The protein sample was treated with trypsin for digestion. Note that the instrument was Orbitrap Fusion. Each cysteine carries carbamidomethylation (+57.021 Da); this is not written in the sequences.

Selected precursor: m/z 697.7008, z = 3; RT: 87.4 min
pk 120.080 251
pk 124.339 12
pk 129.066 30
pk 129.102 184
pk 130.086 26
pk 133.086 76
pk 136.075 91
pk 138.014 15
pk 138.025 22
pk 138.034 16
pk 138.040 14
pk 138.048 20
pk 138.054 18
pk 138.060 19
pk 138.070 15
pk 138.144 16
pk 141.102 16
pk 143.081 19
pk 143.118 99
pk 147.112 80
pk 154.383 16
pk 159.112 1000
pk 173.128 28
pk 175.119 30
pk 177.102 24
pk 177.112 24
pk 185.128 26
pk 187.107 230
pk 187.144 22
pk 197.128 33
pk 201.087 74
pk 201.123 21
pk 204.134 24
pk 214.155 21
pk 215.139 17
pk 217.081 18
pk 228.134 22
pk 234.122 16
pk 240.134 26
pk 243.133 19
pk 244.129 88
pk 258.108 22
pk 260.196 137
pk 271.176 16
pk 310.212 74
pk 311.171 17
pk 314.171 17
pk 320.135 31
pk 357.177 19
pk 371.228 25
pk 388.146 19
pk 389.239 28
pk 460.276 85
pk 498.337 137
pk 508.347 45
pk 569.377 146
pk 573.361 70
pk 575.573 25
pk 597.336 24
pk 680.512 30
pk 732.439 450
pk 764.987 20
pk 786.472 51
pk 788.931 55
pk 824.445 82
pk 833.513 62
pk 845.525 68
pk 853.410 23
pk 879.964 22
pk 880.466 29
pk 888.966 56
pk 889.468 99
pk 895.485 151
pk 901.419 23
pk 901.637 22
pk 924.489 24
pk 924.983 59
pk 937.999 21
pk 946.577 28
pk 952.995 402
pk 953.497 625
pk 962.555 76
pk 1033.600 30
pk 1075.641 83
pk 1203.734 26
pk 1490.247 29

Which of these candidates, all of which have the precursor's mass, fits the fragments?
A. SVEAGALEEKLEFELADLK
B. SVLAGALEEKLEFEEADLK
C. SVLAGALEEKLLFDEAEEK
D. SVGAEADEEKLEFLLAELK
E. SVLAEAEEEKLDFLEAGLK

Answer: D (SVGAEADEEKLEFLLAELK). Ion matches (b and y): 6 for A, 5 for B, 4 for C, 16 for D and 6 for E.

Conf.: almost certain
What each peak is: 147.11 = y1+ | 260.20 = y2+ | 389.24 = y3+ | 460.28 = y4+ | 573.36 = y5+ | 833.51 = y7+ | 962.56 = y8+ | 1075.64 = y9+ | 1203.73 = y10+ | 788.93 = y13++ | 824.45 = y14++ | 888.97 = y15++ | 924.49 = y16++ | 953.00 = y17++ | 187.11 = b2+ | 244.13 = b3+ | 129.10 = y1-H2O+ | 130.09 = y1-NH3+ | 371.23 = y3-H2O+ | 879.96 = y15-H2O++ | 159.11 = a2+ | 129.07 = int GA | 185.13 = int LA | 201.09 = int AE | 215.14 = int LE-CO | 228.13 = int VGA | 243.13 = int LE | 258.11 = int GAE | 314.17 = int LAE | 357.18 = int VGAE | 120.08 = imm F | 880.47 = y15-H2O++ iso1 | 889.47 = y15++ iso1 | 953.50 = y17++ iso1